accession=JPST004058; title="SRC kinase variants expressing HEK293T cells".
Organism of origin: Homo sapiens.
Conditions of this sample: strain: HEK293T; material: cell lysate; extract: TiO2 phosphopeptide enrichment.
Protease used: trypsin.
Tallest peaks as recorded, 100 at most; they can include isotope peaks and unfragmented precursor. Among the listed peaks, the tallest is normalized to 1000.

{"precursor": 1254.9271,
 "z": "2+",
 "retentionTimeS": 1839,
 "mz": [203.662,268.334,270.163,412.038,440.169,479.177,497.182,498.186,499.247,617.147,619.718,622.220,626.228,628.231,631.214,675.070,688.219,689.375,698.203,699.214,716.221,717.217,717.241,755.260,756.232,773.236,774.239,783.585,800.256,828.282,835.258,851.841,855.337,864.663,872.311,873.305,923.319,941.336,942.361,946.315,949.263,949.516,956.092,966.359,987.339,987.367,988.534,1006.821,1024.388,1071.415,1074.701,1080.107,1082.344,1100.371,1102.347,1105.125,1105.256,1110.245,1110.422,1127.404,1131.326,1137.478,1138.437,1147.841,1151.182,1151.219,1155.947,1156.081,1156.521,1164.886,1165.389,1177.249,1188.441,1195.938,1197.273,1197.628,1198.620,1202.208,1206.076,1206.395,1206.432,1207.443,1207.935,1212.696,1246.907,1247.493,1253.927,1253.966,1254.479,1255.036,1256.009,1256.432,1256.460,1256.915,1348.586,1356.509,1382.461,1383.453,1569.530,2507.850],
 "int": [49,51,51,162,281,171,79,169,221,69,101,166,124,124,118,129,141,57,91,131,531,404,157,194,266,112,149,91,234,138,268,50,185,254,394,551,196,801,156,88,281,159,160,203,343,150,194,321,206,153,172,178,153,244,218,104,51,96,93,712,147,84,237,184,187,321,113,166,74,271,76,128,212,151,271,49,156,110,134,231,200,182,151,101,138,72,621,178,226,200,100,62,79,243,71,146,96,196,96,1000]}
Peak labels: y3 (440.169) | y4-H2O (479.177) | y4 (497.182) | b4 (617.147) | y5 (626.228) | a5 (688.219) | b5-H2O (698.203) | b5 (716.221) | y6 (755.260) | b6 (773.236) | b7 (872.311) | y8-H2O (923.319) | y8 (941.336) | b8 (987.339) | y10 (1127.404) | b11 (1382.461)
Call: DY[Phospho]EEVGVDS[Phospho]VEGEGEEEGEEY
Certainty: 0.99
Mods: phosphorylation on Y2 and phosphorylation on S9; Theoretical neutral mass: 2507.8302 Da; Order not fixed by the main ion series: D1-E4, S9-E11, G12-E13, G14-E15, E19-Y21